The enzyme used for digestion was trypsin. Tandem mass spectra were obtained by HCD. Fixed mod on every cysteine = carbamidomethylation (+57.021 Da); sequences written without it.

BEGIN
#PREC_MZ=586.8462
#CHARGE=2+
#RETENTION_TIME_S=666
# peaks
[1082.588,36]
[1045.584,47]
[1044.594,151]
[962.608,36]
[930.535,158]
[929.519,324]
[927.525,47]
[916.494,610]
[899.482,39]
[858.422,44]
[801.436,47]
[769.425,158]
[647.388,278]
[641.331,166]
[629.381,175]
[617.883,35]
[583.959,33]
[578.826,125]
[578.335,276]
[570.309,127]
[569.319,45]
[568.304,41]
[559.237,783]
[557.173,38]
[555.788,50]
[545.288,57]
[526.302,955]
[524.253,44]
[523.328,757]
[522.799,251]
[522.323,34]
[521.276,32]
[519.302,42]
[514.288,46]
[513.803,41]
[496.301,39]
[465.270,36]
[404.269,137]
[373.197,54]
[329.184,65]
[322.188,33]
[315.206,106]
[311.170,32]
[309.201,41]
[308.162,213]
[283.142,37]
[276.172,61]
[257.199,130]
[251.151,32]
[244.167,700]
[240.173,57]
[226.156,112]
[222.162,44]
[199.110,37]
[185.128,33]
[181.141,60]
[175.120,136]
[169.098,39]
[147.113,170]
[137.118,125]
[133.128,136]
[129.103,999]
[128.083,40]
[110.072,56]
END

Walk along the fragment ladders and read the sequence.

Converting the precursor at m/z 586.8462 (2+) to neutral mass gives 1171.678 Da.

y-ion series, C-terminus onward, starting at 19.018 (water plus a proton):
y1 147.113: +128.095 = K
y2 244.167: +97.054 = P
y3 315.206: +71.039 = A
y5 526.302: +211.096 = possibly N + P (order not shown)
y6 641.331: +115.029 = D
y7 769.425: +128.094 = K
y8 916.494: +147.069 = F
y9 1044.594: +128.100 = K
Intact peptide (MH+) less the final y ion: 128.09 = K

From a start of one proton (1.007), the b ions read from the N-terminal end:
b2 257.199: +256.192 = possibly K + K
b3 404.269: +147.070 = F
b5 647.388: +243.119 = possibly D + K, or G + W, or R + S (order not shown)
b? 929.519: +282.131 = a gap (residues unknown)
What is left from the last b ion to MH+ less water: 225.16 = possibly K + P (order not shown)

Combined: KKFKD{211.096}APK. These steps give only the mass of each gap.

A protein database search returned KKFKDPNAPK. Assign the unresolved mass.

211.096 = PN (calculated 211.096)
Total: 1171.671 Da calculated, 1171.678 Da from the precursor.

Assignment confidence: 0.99
Peak annotations: 147.113 is y1 | 244.167 is y2 | 315.206 is y3 | 526.302 is y5 | 641.331 is y6 | 769.425 is y7 | 916.494 is y8 | 1044.594 is y9 | 522.799 is y9 2+ | 257.199 is b2 | 404.269 is b3 | 647.388 is b5 | 929.519 is b8 | 465.270 is b8 2+ | 129.103 is y1-H2O | 226.156 is y2-H2O | 514.288 is y9-NH3 2+ | 240.173 is b2-NH3 | 629.381 is b5-H2O | 578.335 is p-NH3 2+ | 169.098 is int. AP | 276.172 is int. KF | 283.142 is int. PNA